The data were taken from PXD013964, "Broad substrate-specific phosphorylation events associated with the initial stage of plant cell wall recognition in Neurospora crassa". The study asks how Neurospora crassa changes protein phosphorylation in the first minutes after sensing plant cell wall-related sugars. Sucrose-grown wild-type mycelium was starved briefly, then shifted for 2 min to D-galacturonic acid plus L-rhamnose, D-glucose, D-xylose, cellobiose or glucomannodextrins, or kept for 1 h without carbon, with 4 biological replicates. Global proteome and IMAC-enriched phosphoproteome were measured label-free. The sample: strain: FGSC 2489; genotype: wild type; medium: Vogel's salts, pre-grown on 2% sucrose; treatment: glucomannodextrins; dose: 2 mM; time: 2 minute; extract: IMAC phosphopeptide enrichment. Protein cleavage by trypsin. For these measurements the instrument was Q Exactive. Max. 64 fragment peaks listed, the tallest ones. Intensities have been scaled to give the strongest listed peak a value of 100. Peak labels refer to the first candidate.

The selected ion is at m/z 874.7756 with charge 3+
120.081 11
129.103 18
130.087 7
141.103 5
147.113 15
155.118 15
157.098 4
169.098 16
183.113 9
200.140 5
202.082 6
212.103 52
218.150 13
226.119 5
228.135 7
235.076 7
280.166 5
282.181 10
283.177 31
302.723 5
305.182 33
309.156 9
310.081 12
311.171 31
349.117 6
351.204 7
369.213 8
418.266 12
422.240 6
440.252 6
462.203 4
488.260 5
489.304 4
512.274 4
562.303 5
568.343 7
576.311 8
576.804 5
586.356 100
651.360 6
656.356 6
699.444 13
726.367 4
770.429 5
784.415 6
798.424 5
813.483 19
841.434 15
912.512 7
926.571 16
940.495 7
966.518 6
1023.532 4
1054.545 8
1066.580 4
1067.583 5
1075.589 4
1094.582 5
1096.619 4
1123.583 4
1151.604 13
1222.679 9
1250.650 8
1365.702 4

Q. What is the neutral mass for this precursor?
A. 2621.305 Da; that is (m/z − 1.00728) times 3.

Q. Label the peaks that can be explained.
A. 147.113 y1, 218.150 y2, 305.182 y3, 418.266 y4, 489.304 y5, 586.356 y6, 699.444 y7, 813.483 y8, 926.571 y9, 310.081 b3, 129.103 y1-H2O, 130.087 y1-NH3, 200.140 y2-H2O, 568.343 y6-H2O, 212.103 b3-H3PO4, 311.171 b4-H3PO4, 651.360 b7-H3PO4, 798.424 b8-H3PO4, 966.518 b10-H3PO4, 1023.532 b11-H3PO4, 512.274 b11-H3PO4 2+, 1094.582 b12-H3PO4, 1151.604 b13-H3PO4, 726.367 b16-H3PO4 2+, 141.103 int(PA-CO), 157.098 int(GV), 169.098 int(PA), 202.082 int(NS), 226.119 int(PAG), 228.135 int(LN), 235.076 int(SM(ox)), 282.181 int(IPA), 349.117 int(NSM(ox)), 369.213 int(PALS), 440.252 int(PALSA), 462.203 int(NSM(ox)L), 488.260 int(PSRF), 656.356 int(PSRFPA), 120.081 immonium F

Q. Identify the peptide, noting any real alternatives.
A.
- AGT(ph)VPSRFPAGAGVNSM(ox)LNIPALSAK: 90%
- AGTVPS(ph)RFPAGAGVNSM(ox)LNIPALSAK: 10%
The fragments leave the site open.

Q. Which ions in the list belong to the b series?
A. b3.

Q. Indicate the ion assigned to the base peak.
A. For m/z 586.356, the assignment is y6: the last 6 residues (PALSAK), charge 1+.